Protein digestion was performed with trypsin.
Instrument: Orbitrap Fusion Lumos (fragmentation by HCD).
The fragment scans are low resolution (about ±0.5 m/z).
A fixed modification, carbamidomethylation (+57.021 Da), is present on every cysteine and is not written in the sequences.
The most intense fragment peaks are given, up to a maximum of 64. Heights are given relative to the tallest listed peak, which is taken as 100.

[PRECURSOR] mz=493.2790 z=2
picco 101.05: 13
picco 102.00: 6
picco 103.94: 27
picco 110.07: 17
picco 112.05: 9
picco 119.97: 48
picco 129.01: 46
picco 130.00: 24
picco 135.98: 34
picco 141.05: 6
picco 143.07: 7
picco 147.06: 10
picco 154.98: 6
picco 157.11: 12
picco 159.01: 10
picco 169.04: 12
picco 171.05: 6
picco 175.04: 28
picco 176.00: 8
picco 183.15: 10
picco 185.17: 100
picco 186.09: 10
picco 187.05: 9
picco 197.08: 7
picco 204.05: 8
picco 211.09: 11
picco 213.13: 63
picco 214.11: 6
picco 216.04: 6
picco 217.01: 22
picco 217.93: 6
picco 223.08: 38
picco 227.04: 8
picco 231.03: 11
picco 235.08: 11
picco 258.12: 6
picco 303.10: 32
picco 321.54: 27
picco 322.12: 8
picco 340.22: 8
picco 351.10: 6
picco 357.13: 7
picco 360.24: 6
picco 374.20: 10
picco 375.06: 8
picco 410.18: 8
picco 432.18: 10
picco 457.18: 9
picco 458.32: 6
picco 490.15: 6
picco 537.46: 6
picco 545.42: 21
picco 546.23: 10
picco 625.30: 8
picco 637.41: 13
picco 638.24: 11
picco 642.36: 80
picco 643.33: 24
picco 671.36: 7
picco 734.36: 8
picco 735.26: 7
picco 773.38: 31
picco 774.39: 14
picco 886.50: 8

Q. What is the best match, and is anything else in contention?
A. VIMPLEQR
Probability: 99%

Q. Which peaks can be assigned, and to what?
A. 103.94 immonium M; 157.11 y1-H2O; 175.04 y1; 185.17 a2; 213.13 b2; 303.10 y2; 432.18 y3; 545.42 y4; 546.23 y4 isotope; 625.30 y5-NH3; 642.36 y5; 643.33 y5 isotope; 773.38 y6; 774.39 y6 isotope; 886.50 y7